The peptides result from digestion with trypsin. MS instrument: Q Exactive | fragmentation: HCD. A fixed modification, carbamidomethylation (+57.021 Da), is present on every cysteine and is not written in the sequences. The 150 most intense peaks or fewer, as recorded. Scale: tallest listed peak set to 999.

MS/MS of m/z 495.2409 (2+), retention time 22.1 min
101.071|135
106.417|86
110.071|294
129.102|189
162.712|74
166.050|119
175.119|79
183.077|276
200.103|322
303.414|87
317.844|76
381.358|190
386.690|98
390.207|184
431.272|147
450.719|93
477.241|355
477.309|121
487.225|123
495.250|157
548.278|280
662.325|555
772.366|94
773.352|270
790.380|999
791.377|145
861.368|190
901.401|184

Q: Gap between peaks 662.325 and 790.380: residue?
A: Difference 128.055, in line with glutamine (Q) (residue mass 128.059).

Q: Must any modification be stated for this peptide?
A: No reportable modification.

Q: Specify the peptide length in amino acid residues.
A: Number of residues: 9.

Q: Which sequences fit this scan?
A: AQQNASQSR
Probability: 0.99

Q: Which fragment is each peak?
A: 790.38 = y7 | 662.33 = y6 | 477.24 = y4 | 200.10 = b2 | 548.28 = y5 | 183.08 = b2-NH3 | 773.35 = y7-NH3 | 390.21 = y3 | 791.38 = y7 13C | 101.07 = immonium Q | 386.69 = y7-H2O++ | 772.37 = y7-H2O | 450.72 = y8-H2O++ | 175.12 = y1

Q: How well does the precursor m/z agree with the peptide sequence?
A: A theoretical m/z of 495.2416 puts the error at -1.4 ppm.

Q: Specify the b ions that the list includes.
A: b2.